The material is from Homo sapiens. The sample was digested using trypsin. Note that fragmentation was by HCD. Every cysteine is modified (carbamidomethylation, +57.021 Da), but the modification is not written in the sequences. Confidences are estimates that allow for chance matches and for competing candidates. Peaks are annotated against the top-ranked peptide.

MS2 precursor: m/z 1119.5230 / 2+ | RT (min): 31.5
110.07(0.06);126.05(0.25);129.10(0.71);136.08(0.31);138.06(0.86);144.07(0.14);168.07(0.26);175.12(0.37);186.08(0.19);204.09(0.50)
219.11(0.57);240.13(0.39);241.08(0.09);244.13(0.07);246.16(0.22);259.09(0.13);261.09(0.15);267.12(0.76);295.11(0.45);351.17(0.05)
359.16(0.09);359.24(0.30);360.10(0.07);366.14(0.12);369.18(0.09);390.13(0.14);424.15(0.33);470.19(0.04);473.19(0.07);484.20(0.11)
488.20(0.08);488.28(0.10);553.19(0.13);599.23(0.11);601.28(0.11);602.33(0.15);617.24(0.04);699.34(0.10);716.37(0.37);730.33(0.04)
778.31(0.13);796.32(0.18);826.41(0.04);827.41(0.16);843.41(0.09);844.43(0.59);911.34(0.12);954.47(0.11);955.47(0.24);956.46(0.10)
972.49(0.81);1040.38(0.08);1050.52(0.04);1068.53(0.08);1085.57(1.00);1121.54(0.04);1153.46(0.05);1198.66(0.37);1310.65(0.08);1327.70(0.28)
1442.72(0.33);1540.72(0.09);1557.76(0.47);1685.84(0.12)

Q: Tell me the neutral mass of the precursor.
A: The expression (m/z − 1.00728) × 2 evaluates to 2237.031 Da.

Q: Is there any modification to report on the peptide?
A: The answer is no.

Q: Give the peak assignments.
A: 175.12 -> y1, 246.16 -> y2, 359.24 -> y3, 488.28 -> y4, 602.33 -> y5, 716.37 -> y6, 844.43 -> y7, 972.49 -> y8, 1085.57 -> y9, 1198.66 -> y10, 1327.70 -> y11, 1442.72 -> y12, 1557.76 -> y13, 1685.84 -> y14, 843.41 -> y14^2+, 295.11 -> b2, 424.15 -> b3, 553.19 -> b4, 796.32 -> b6, 911.34 -> b7, 1040.38 -> b8, 1153.46 -> b9, 699.34 -> y6-NH3, 826.41 -> y7-H2O, 827.41 -> y7-NH3, 954.47 -> y8-H2O, 955.47 -> y8-NH3, 1068.53 -> y9-NH3, 1310.65 -> y11-NH3, 1540.72 -> y13-NH3, 778.31 -> b6-H2O, 267.12 -> a2, 241.08 -> EE-H2O internal, 244.13 -> KD internal, 259.09 -> EE internal, 261.09 -> ME internal, 359.16 -> KDD internal, 360.10 -> DDE internal, 390.13 -> MEE internal, 473.19 -> DDEI internal, 488.20 -> EKDD internal, 136.08 -> Imm-Y

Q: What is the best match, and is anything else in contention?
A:
  YMEEKDDEILQQNNELAR - 99%

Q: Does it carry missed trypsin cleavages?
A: The sequence shows 1: after K5.

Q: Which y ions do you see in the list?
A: y1, y2, y3, y4, y5, y6, y7, y8, y9, y10, y11, y12, y13 and y14.

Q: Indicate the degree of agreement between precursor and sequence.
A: m/z (calc) = 1119.5208; error = +2.0 ppm.

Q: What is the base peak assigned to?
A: m/z 1085.57 corresponds to y9, i.e. the last 9 residues (LQQNNELAR), charge 1+.